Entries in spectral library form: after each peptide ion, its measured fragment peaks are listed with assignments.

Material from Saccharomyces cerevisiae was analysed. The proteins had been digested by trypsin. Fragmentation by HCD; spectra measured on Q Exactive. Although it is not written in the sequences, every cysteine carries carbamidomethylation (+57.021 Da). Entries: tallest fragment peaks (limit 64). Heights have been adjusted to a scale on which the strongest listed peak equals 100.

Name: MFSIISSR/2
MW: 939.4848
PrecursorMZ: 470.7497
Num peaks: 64
120.076 2
120.081 41 imm. F
129.102 9
130.065 9
132.080 5
136.075 3
143.117 2
144.074 2
144.080 80
147.112 2
154.064 2
158.091 2 y1-NH3
170.059 6
171.091 33
173.128 7 SI-CO internal
174.989 2
175.118 11 y1
182.059 15
183.112 2 SI-H2O internal
199.179 2
201.122 6 SI internal
203.117 2
206.099 28
207.112 2 FS-CO internal
215.020 2
219.148 14
231.112 5
235.107 2 FS internal
239.080 7
244.164 2
245.124 4 y2-NH3
247.143 8
251.120 66 a2
251.174 8
259.106 11
279.115 12 b2
283.107 3
330.181 2
332.155 10 y3-NH3
348.136 11 b3-H2O
349.181 10 y3
366.147 7 b3
380.215 8
444.253 2 y4-H2O
445.238 2 y4-NH3
462.265 36 y4
477.231 11
487.214 2
494.259 15
575.348 16 y5
579.286 17
641.326 31
644.370 5 y6-H2O
662.380 100 y6
662.437 2
672.366 3
692.369 2
693.372 2
698.348 2
742.374 28
752.357 2
791.437 7 y7-H2O
797.379 54
809.447 21 y7
Reliability: 0.99